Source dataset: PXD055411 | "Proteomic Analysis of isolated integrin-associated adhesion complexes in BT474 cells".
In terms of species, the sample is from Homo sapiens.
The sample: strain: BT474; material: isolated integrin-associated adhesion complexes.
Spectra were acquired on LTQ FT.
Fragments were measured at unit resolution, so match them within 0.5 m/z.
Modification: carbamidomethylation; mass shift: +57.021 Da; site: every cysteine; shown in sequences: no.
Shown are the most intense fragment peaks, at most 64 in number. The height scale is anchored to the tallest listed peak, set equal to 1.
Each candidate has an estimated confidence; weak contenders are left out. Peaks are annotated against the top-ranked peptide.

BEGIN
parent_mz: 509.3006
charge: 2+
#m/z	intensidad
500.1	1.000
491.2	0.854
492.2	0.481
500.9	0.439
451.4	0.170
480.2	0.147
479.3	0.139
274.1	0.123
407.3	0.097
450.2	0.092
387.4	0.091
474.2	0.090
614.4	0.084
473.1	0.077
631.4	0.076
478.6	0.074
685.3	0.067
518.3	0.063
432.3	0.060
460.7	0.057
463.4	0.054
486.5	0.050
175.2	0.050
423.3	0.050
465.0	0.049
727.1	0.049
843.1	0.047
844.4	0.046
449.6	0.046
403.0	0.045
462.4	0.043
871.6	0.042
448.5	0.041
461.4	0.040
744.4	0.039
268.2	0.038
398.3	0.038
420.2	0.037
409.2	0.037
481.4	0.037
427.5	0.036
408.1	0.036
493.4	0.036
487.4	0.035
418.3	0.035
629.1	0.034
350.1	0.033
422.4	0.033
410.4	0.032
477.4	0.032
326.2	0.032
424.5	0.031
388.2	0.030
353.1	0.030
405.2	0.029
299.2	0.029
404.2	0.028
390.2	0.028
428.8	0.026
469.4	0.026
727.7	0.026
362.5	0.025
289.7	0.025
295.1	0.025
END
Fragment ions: 175.2 y1; 518.3 y4; 631.4 y5; 744.4 y6; 274.1 b2; 387.4 b3; 614.4 y5-NH3; 500.1 prec-H2O++
Candidate sequences:
- EK(ox)LLETLR (weak, 45%)
- AATCKVIVR (very weak, 15%)
Neutral mass: 1016.587 Da